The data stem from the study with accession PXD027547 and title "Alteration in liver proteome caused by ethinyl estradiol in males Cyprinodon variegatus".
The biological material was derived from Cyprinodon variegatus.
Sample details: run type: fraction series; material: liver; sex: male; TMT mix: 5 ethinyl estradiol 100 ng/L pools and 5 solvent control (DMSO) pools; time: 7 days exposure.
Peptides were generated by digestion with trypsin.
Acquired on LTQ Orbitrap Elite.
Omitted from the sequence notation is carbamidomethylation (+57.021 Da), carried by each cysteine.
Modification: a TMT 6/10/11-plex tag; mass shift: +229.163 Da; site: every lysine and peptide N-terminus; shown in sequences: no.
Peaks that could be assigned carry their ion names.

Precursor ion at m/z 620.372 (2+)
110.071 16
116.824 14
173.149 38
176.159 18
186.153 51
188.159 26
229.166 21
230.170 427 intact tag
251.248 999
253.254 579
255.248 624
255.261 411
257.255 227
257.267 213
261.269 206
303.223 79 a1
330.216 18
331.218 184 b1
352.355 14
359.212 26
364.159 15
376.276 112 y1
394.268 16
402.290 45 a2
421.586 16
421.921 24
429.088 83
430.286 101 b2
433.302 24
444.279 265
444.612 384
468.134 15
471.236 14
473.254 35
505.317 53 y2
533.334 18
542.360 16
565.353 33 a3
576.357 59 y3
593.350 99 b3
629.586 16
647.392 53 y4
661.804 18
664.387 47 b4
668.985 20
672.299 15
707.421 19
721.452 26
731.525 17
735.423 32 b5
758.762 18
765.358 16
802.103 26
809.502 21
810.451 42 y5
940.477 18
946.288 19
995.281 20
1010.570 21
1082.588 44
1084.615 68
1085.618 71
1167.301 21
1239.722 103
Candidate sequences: {"TVYAAEK": "90%"}
Mods: only the fixed ones; Elemental formula: C51[13C]8H96N10[15N]2O16; Monoisotopic mass: 1238.7276 Da; Explained intensity: 21%; Bonds covered: 6 of 6; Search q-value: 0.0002; Observed mass: 1238.729 Da